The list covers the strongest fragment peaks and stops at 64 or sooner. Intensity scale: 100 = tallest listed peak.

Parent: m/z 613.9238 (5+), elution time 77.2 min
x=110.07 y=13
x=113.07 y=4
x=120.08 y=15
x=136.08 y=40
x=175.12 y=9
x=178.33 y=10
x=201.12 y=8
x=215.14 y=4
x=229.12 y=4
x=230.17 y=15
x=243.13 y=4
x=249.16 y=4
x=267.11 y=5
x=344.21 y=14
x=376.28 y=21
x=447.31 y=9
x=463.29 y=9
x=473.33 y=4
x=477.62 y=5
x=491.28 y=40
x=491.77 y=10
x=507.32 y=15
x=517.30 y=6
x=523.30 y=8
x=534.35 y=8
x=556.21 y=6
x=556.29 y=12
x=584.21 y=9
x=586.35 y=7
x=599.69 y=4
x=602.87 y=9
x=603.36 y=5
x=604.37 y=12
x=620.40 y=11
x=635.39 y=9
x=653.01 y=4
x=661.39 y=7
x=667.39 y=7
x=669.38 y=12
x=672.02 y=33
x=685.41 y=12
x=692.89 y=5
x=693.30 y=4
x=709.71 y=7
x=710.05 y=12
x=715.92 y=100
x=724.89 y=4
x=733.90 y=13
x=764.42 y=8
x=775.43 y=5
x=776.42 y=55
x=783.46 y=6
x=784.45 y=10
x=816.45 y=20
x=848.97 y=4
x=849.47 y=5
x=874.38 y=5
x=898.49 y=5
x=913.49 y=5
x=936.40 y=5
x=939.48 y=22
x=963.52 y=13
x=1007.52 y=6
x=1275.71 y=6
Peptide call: (tmt)-NFIGDYIGMEEHPELQQFVGK(tmt)R
Match confidence: 0.99
Not ruled out: nothing close
Modified residues: a TMT 6/10/11-plex tag on the N-terminus and a TMT 6/10/11-plex tag on K21
Formula: C133[13C]8H215N33[15N]2O39S
Precursor mass error: -0.7 ppm
Share of listed intensity explained: 63%
Bond coverage: 15 of 21
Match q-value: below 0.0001
Taxon: Homo sapiens
Precursor neutral mass: 3064.583 Da
Annotated peaks:
x=110.07 y=13 = immonium H
x=113.07 y=4 = ?
x=120.08 y=15 = immonium F
x=136.08 y=40 = immonium Y
x=175.12 y=9 = y1
x=178.33 y=10 = ?
x=201.12 y=8 = ?
x=215.14 y=4 = internal-EL-28
x=229.12 y=4 = ?
x=230.17 y=15 = whole tag
x=243.13 y=4 = internal-EL
x=249.16 y=4 = ?
x=267.11 y=5 = internal-EH
x=344.21 y=14 = b1
x=376.28 y=21 = ?
x=447.31 y=9 = ?
x=463.29 y=9 = a2
x=473.33 y=4 = ?
x=477.62 y=5 = y10^3
x=491.28 y=40 = b2
x=491.77 y=10 = ?
x=507.32 y=15 = ?
x=517.30 y=6 = ?
x=523.30 y=8 = y11^3
x=534.35 y=8 = ?
x=556.21 y=6 = ?
x=556.29 y=12 = ?
x=584.21 y=9 = ?
x=586.35 y=7 = ?
x=599.69 y=4 = ?
x=602.87 y=9 = y8^2
x=603.36 y=5 = ?
x=604.37 y=12 = b3
x=620.40 y=11 = ?
x=635.39 y=9 = ?
x=653.01 y=4 = y14^3
x=661.39 y=7 = b4
x=667.39 y=7 = y9^2
x=669.38 y=12 = ?
x=672.02 y=33 = y15^3
x=685.41 y=12 = ?
x=692.89 y=5 = ?
x=693.30 y=4 = ?
x=709.71 y=7 = y16^3
x=710.05 y=12 = y16^3+i
x=715.92 y=100 = y10^2
x=724.89 y=4 = ?
x=733.90 y=13 = ?
x=764.42 y=8 = ?
x=775.43 y=5 = ?
x=776.42 y=55 = b5
x=783.46 y=6 = ?
x=784.45 y=10 = y11^2
x=816.45 y=20 = ?
x=848.97 y=4 = y12^2
x=849.47 y=5 = y12^2+i
x=874.38 y=5 = ?
x=898.49 y=5 = ?
x=913.49 y=5 = y13^2
x=936.40 y=5 = ?
x=939.48 y=22 = b6
x=963.52 y=13 = ?
x=1007.52 y=6 = y15^2
x=1275.71 y=6 = ?
Probable co-eluting peptide: (tmt)-ELNVMFIETSAK(tmt) [z=3] - y1 376.28, y2 447.31, y3 534.35, y4 635.39, b4 685.41, b5 816.45, b6 963.52

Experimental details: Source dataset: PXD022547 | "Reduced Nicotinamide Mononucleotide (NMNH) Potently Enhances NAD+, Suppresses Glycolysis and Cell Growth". The sample under study is from Homo sapiens. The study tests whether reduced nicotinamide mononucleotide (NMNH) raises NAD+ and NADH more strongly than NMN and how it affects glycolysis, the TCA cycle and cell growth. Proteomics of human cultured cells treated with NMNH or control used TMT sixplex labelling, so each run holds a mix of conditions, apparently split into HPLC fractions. Conditions of this sample: material: cultured cells. Digestion of the proteins employed trypsin. Note that the data were acquired on Orbitrap Fusion Lumos with HCD fragmentation.